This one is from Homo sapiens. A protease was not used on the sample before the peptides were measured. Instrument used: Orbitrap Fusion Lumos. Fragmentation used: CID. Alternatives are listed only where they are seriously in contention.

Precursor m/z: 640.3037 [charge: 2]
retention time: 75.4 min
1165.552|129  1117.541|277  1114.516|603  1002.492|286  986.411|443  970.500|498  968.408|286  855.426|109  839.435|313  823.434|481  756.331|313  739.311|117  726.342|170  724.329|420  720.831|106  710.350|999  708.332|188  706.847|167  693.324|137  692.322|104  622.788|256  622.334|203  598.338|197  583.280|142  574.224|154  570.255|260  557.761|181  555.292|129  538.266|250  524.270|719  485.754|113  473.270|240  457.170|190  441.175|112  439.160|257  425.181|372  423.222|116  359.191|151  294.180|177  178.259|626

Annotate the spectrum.
y2+ +KF 294.180; y3+ +E 423.222; y4+ +M[+15.9949] 570.255; y7+ +GVI 839.435; b4+ 441.175; b7+ +GVI 710.350; b9+ +M[+15.9949]E 986.411; b10+ +K 1114.516; b10++ 557.761; b9-H2O+ 968.408

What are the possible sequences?
1) ESSHGVIM[+15.9949]EKF [95%]

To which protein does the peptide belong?
Paternally-expressed gene 3 protein (PEG3, Q9GZU2), residues 308 to 318.